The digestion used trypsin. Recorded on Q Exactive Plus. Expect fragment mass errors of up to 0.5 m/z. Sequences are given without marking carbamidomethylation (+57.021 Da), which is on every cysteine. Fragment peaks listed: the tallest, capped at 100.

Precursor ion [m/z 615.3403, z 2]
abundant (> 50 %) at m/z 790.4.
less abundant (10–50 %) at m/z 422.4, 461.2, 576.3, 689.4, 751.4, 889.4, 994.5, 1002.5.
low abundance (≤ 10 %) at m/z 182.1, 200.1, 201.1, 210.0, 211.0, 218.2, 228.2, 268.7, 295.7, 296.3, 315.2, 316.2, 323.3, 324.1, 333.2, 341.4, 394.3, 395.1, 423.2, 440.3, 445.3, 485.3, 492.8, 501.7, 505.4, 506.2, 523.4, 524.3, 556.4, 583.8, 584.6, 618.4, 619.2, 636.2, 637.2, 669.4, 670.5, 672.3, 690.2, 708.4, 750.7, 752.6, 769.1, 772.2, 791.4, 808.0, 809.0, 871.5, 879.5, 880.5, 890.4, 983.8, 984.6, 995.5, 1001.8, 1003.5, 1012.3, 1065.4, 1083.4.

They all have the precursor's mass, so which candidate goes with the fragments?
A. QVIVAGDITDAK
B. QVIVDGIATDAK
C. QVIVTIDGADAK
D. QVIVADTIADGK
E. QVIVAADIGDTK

C (QVIVTIDGADAK). Ion matches (b and y): 12 for A, 14 for B, 16 for C, 9 for D and 9 for E.

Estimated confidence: near certain
Peak labels:
b2-H2O: 210.0
y2: 218.2
b2: 228.2
b3-H2O: 323.3
y3: 333.2
b3: 341.4
b4-H2O: 422.4
b4: 440.3
y5: 461.2
b5-H2O: 523.4
b5-NH3: 524.3
y6: 576.3
y7: 689.4
y7 M+1: 690.2
b7-H2O: 751.4
b7-H2O M+1: 752.6
y8: 790.4
y8 M+1: 791.4
b9-H2O: 879.5
y9: 889.4
y9 M+1: 890.4
b10-H2O: 994.5
y10: 1002.5
y10 M+1: 1003.5